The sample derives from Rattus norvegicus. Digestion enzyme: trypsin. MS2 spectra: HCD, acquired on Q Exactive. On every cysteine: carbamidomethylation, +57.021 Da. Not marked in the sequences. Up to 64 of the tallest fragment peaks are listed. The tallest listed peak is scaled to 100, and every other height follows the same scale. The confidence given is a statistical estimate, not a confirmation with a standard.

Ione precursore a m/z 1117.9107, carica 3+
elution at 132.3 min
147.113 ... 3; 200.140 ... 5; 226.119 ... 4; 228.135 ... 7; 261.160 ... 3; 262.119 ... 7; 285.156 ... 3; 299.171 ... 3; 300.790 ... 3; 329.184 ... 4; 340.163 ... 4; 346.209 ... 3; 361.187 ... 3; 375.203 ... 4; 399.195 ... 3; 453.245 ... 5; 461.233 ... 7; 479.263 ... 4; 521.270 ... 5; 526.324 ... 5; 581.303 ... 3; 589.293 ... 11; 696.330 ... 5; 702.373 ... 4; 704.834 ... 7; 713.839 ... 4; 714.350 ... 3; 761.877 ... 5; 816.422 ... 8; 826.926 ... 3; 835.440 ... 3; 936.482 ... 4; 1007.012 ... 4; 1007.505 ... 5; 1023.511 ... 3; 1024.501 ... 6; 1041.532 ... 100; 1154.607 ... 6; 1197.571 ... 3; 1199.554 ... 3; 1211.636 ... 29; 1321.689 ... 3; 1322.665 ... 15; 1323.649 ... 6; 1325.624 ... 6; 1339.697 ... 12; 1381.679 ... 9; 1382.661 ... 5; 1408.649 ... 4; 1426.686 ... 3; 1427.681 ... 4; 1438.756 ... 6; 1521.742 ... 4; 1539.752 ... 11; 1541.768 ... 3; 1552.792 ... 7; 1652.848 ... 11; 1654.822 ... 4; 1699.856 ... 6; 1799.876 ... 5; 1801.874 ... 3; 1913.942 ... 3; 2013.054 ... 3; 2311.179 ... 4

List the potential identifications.
1. NLTQQLHTTCQTLLFNVQGLPQNIQDQAK (firm, 99%)

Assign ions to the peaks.
147.113,y1
200.140,a2
226.119,PQ internal
228.135,b2
261.160,LF internal
262.119,FN internal
285.156,VQG internal
299.171,QGL internal
329.184,b3
340.163,HTT internal
346.209,y3
361.187,FNV internal
375.203,LFN internal
399.195,NVQG internal
453.245,LHTT internal
461.233,y4
521.270,y9²⁺
581.303,PQNIQ internal
589.293,y5
696.330,PQNIQD internal
702.373,y6
704.834,b12-H2O²⁺
713.839,b12²⁺
761.877,b13-NH3²⁺
816.422,y7
826.926,b14²⁺
835.440,b7
936.482,b8
1007.012,b17²⁺
1007.505,b17²⁺ M+1
1023.511,y9-H2O
1024.501,y9-NH3
1041.532,y9
1154.607,y10
1197.571,b10
1211.636,y11
1321.689,y12-H2O
1322.665,y12-NH3
1325.624,b11
1339.697,y12
1408.649,b12-H2O
1426.686,b12
1427.681,b12 M+1
1438.756,y13
1521.742,b13-H2O
1539.752,b13
1552.792,y14
1652.848,b14
1699.856,y15
1799.876,b15
1913.942,b16
2013.054,b17
2311.179,b20

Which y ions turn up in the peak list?
y1, y3, y4, y5, y6, y7, y9, y10, y11, y12, y13, y14 and y15.

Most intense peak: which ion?
The peak at m/z 1041.532 is assigned to y9, which represents the last 9 residues (PQNIQDQAK), charge 1+.

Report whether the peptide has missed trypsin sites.
There are none.